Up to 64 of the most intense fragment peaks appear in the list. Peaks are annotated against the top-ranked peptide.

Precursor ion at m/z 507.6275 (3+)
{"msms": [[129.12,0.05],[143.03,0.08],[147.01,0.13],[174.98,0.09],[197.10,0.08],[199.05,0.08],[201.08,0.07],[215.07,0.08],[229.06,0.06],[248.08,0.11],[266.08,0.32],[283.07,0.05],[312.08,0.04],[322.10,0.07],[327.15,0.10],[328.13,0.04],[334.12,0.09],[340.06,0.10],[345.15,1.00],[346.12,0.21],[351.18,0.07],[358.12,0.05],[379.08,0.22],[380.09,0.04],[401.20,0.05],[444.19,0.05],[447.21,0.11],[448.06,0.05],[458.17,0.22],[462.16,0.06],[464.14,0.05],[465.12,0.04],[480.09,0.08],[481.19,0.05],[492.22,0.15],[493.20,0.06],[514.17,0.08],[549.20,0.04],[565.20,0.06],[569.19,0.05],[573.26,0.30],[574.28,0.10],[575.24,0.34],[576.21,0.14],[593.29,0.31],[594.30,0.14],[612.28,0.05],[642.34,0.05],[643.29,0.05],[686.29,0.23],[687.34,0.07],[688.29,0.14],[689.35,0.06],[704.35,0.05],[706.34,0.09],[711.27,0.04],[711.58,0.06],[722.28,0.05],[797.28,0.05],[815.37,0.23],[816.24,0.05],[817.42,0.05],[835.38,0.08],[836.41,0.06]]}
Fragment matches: 147.01 (y1), 248.08 (y2), 345.15 (y3), 458.17 (y4), 573.26 (y5), 686.29 (y6), 815.37 (y7), 266.08 (b3), 379.08 (b4), 492.22 (b5), 593.29 (b6), 706.34 (b7), 835.38 (b8), 327.15 (y3-H2O), 575.24 (b6-H2O), 817.42 (b8-H2O), 351.18 (a4), 380.09 (b4 13C), 493.20 (b5 13C), 574.28 (y5 13C), 576.21 (b6-H2O 13C), 594.30 (b6 13C), 687.34 (y6 13C), 816.24 (y7 13C), 836.41 (b8 13C)
Hits:
#1 GAHLITIEIDIPTK, probability 99%
Mods: none | Elemental formula: C69H117N17O21 | Calculated monoisotopic mass: 1519.8610 Da | Precursor mass error: -0.2 ppm | Intensity explained: 64% | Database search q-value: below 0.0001 | From protein: Chaperone protein DnaJ (dnaJ, Q114R3) | Taxon: Trichodesmium erythraeum

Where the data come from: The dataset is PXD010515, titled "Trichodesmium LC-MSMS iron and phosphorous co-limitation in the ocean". This one is from Trichodesmium erythraeum IMS101. The sample: strain: IMS101. The proteins were cleaved with trypsin. Instrument for these spectra: Orbitrap Fusion. MS2 resolution: low (0.5 m/z tolerance).